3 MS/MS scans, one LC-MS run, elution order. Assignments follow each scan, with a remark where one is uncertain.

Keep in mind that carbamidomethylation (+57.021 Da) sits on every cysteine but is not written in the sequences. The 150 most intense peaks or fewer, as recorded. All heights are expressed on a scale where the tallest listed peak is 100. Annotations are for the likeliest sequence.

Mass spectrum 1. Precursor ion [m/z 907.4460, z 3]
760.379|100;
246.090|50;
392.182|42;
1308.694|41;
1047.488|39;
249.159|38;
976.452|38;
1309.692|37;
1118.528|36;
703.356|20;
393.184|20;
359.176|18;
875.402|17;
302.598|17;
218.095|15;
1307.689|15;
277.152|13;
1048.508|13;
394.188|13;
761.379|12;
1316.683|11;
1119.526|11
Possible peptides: unassigned

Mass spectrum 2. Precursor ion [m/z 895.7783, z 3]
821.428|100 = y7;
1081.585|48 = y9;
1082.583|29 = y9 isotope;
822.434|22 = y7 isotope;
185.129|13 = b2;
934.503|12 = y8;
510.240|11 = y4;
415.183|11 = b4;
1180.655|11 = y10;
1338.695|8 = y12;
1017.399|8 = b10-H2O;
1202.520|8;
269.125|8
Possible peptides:
- ALDDATAETM[+15.9949]LAQGTVFIPTLTMMK | probable
Calculated monoisotopic mass: 2684.3111 Da; Precursor error: +0.7 ppm; Residues whose order the peaks leave open: A1-L2, A5-Q13, G14-T15, P19-L21, T22-K25

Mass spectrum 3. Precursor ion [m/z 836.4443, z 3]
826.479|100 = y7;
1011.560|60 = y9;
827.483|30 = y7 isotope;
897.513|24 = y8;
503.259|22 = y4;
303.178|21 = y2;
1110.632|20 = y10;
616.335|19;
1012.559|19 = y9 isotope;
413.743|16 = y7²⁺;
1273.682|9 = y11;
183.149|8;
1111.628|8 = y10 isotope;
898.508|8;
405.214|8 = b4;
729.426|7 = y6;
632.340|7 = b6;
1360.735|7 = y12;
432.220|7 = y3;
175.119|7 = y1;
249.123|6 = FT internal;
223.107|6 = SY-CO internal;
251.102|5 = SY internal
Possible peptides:
- GVFTNIVSETVSYVNAPLLAEQR | confident
Calculated monoisotopic mass: 2506.3068 Da; Precursor error: +1.7 ppm; Residues whose order the peaks leave open: G1-T4, N5-I6, V7-V11

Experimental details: The sample was obtained from Microbacterium sp. Proteolysis was carried out with trypsin. MS instrument: Q Exactive HF.